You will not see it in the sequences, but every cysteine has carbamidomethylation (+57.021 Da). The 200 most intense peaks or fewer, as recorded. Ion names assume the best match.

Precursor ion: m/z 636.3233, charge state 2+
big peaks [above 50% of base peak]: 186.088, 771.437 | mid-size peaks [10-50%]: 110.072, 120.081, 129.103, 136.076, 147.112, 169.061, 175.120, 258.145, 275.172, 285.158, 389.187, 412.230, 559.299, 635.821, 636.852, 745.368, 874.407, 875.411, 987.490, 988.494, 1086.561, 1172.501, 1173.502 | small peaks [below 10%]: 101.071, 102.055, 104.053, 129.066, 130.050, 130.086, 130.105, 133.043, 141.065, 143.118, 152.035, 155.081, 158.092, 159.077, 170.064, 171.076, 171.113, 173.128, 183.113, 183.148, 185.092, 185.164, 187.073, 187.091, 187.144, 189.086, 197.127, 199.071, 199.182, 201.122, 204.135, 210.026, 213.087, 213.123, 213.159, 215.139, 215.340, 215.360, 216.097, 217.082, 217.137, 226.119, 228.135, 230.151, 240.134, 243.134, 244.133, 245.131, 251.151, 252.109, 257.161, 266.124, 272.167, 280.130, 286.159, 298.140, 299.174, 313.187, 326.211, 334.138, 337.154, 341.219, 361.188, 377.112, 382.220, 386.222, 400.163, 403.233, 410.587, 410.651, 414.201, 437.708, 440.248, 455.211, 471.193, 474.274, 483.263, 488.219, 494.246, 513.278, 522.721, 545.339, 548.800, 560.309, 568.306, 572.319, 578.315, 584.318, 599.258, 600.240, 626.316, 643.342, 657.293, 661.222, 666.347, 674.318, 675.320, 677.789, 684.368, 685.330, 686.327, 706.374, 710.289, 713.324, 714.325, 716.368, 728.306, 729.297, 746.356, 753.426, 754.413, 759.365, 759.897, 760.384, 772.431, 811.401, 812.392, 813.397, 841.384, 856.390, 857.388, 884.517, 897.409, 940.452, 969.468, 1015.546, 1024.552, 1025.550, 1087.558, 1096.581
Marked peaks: y1 +K (147.112), y2 +Q (275.172), y3 +H (412.230), y4 +F (559.299), y5 +D (674.318), y6 +A (745.368), y7 +E (874.407), y7++ (437.708), y8 +L (987.490), y8++ (494.246), y9 +V (1086.561), b2 +GQ (186.088), b3 +V (285.158), y1-H2O (129.103), y1-NH3 (130.086), y2-NH3 (258.145), y5-NH3 (657.293), y7-H2O (856.390), y8-H2O (969.468), b2-NH3 (169.061), a2 (158.092), a3 (257.161), int(AD-CO) (159.077), int(VL-CO) (185.164), int(AD) (187.073), int(VL) (213.159), int(LE-CO) (215.139), int(QV) (228.135), int(LE) (243.134), int(HQ) (266.124), int(ADF) (334.138), int(QVL) (341.219), int(DFH) (400.163), Imm-Q (101.071), Imm-E (102.055), Imm-H (110.072), Imm-F (120.081), y1-H2O isotope (130.105), b2-NH3 isotope (170.064), b2 isotope (187.091), b3 isotope (286.159), y5 isotope (675.320), y7-H2O isotope (857.388), y7 isotope (875.411), y8 isotope (988.494), y9 isotope (1087.558)
Rank 1: GQVLEADFHQK (prob. 0.99)
Elemental formula: C56H86N16O18
Mass error: +1.1 ppm
Backbone bonds with an ion: 9 of 10
Source protein: Dolichyl-diphosphooligosaccharide--protein glycosyltransferase subunit 2 (DPMN_069810, A0A9D3YZQ2)
Stretches of unproven order: G1-Q2

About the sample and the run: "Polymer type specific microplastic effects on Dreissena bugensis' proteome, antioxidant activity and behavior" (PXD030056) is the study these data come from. The sample was sourced from Dreissena rostriformis bugensis. Sample conditions: material: digestive gland. Cleavage enzyme: trypsin. Acquired on Q Exactive HF-X.